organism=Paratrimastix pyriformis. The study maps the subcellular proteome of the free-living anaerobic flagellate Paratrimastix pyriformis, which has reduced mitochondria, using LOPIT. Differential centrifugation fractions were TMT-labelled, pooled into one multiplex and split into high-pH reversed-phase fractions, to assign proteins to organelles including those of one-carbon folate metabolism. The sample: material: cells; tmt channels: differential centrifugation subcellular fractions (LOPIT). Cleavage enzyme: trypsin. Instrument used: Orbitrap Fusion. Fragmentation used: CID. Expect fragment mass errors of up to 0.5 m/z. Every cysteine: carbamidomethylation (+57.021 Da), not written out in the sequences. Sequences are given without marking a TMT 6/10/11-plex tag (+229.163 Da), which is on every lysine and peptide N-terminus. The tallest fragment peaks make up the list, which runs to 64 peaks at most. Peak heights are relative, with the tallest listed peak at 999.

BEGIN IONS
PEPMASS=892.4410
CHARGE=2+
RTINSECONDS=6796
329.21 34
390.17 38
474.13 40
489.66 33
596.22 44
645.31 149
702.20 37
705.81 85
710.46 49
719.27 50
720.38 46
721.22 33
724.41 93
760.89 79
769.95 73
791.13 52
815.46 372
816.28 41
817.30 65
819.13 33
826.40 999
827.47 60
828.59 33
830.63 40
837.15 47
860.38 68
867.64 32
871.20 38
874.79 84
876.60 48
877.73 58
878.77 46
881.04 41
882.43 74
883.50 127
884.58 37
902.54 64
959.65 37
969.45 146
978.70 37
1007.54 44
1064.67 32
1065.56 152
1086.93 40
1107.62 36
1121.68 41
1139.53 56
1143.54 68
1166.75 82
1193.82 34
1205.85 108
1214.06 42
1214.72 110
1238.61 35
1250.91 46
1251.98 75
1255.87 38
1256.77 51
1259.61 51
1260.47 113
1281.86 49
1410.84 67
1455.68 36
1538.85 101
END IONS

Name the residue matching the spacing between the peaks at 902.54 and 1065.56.
That is a gap of 163.02, so it matches tyrosine (Y) (residue mass 163.06).

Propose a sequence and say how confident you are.
VCGVGISYTDEQIN
P(correct): 0.99

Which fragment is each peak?
329.21 = b1; 645.31 = b4; 719.27 = y6; 815.46 = b6; 816.28 = b6 isotope; 882.43 = y7; 883.50 = precursor-H2O 2+; 902.54 = b7; 969.45 = y8; 1065.56 = b8; 1139.53 = y10; 1166.75 = b9; 1238.61 = y11; 1410.84 = b11; 1455.68 = y13; 1538.85 = b12

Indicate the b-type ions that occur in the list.
b1, b4, b6, b7, b8, b9, b11 and b12.

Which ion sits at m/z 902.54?
m/z 902.54 is due to b7, that is, the first 7 residues (VCGVGIS), charge 1+.